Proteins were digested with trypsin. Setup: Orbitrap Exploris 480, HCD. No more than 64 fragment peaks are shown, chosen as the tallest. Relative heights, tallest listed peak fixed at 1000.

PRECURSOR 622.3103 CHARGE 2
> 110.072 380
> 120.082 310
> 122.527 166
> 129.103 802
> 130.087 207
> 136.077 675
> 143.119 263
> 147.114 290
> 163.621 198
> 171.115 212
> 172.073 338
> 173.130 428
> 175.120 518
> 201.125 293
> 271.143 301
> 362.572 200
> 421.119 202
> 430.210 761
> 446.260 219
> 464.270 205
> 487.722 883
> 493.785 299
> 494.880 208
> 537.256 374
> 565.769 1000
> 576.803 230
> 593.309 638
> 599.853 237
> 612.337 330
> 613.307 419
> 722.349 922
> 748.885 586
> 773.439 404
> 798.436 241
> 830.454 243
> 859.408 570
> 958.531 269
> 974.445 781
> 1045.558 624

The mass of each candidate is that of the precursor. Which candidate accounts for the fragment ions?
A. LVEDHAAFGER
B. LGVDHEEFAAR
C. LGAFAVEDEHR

Answer: B
Number of matched b and y ions: 2 for A, 11 for B and 4 for C.

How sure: 99%
Interpreted peaks: 565.769 -> y10^2; 722.349 -> y6; 487.722 -> y8^2; 974.445 -> y8; 430.210 -> y7^2; 593.309 -> y5; 859.408 -> y7; 175.120 -> y1; 613.307 -> parent-18^2; 110.072 -> immonium H; 537.256 -> y9^2; 120.082 -> immonium F; 143.119 -> a2; 171.115 -> b2; 464.270 -> y4